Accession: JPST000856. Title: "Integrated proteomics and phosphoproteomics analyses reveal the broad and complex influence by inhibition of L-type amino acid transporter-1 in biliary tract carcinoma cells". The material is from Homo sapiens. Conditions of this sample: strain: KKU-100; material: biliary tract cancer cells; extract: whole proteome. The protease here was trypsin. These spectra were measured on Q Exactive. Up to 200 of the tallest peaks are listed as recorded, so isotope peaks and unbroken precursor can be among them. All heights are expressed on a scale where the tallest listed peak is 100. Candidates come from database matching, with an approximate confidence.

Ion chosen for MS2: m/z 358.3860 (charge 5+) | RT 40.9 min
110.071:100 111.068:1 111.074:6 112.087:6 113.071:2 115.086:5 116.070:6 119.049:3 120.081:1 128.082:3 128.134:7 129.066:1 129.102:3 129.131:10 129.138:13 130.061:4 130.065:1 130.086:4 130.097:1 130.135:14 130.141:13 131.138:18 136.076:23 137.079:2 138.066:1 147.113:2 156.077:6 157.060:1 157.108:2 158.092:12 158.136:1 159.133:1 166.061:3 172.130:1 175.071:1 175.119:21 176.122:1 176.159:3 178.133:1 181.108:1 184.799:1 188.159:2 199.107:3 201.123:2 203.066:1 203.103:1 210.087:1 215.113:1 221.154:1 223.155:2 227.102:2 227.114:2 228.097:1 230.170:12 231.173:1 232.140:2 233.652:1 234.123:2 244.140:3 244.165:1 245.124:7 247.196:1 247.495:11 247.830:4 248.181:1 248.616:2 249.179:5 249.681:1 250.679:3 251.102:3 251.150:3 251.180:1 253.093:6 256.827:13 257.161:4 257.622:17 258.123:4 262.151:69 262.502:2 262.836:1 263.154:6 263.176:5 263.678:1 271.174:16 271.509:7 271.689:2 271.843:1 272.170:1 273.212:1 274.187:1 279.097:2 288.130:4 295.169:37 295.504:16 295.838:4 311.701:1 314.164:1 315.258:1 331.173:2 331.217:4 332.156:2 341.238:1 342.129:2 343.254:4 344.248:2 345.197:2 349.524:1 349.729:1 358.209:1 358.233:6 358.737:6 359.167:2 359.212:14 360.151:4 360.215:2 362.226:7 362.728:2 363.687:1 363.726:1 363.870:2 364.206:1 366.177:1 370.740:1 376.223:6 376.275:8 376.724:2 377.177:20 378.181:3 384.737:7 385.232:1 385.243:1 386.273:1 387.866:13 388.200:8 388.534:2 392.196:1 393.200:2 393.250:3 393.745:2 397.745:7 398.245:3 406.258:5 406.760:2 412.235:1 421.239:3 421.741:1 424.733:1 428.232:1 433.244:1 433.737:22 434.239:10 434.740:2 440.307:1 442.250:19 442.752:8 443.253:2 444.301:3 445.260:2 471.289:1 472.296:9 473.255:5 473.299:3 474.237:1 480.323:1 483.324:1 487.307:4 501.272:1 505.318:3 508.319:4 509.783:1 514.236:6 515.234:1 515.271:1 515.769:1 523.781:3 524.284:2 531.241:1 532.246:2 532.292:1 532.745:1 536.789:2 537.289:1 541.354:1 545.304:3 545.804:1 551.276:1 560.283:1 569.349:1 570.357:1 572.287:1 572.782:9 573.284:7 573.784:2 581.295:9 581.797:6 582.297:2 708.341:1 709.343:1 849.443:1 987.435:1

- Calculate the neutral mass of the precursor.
  1786.894 Da, found by subtracting 1.00728 from the m/z and multiplying the difference by 5.

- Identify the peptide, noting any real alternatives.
  (+229.16)-RRPEDYDIHN(+0.98)SR [0.99]

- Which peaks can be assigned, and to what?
  175.119: y1; 262.151: y2; 377.177: y3; 514.236: y4; 257.622: y4++; 314.164: y5++; 386.273: b1; 271.689: b2++; 384.737: b4++; 256.827: b4+++; 442.250: b5++; 295.169: b5+++; 523.781: b6++; 349.524: b6+++; 581.295: b7++; 387.866: b7+++; 157.108: y1-H2O; 158.092: y1-NH3; 244.140: y2-H2O; 245.124: y2-NH3; 359.167: y3-H2O; 360.151: y3-NH3; 248.616: y4-H2O++; 263.176: b2-NH3++; 311.701: b3-NH3++; 376.223: b4-NH3++; 433.244: b5-H2O++; 433.737: b5-NH3++; 515.271: b6-NH3++; 572.287: b7-H2O++; 572.782: b7-NH3++; 175.071: internal N(+0.98)S-CO; 199.107: internal PE-CO; 203.066: internal N(+0.98)S; 223.155: internal IH-CO; 227.102: internal PE; 251.102: internal DY-CO; 251.150: internal IH; 253.093: internal HN(+0.98); 279.097: internal DY; 342.129: internal PED; 366.177: internal DIH; 110.071: immonium H; 112.087: immonium R-NH3; 136.076: immonium Y; 230.170: cleaved tag; 128.134: tag reporter; 129.131: tag reporter; 129.138: tag reporter; 130.135: tag reporter; 130.141: tag reporter; 131.138: tag reporter; 111.074: immonium H M+1; 137.079: immonium Y M+1; 176.122: y1 M+1; 231.173: cleaved tag M+1; 257.161: b4+++ M+1; 258.123: y4++ M+1; 263.154: y2 M+1; 263.678: b2-NH3++ M+1; 295.504: b5+++ M+1; 295.838: b5+++ M+2; 376.724: b4-NH3++ M+1; 378.181: y3 M+1; 388.200: b7+++ M+1; 388.534: b7+++ M+2; 434.239: b5-NH3++ M+1; 434.740: b5-NH3++ M+2; 442.752: b5++ M+1; 443.253: b5++ M+2; 515.769: b6-NH3++ M+1; 524.284: b6++ M+1; 573.284: b7-NH3++ M+1; 573.784: b7-NH3++ M+2; 581.797: b7++ M+1; 582.297: b7++ M+2

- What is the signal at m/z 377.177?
  m/z 377.177 is labelled y3, which refers to the last 3 residues (NSR), charge 1+.

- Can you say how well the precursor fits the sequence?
  Expected m/z 358.3855; deviation +1.3 ppm.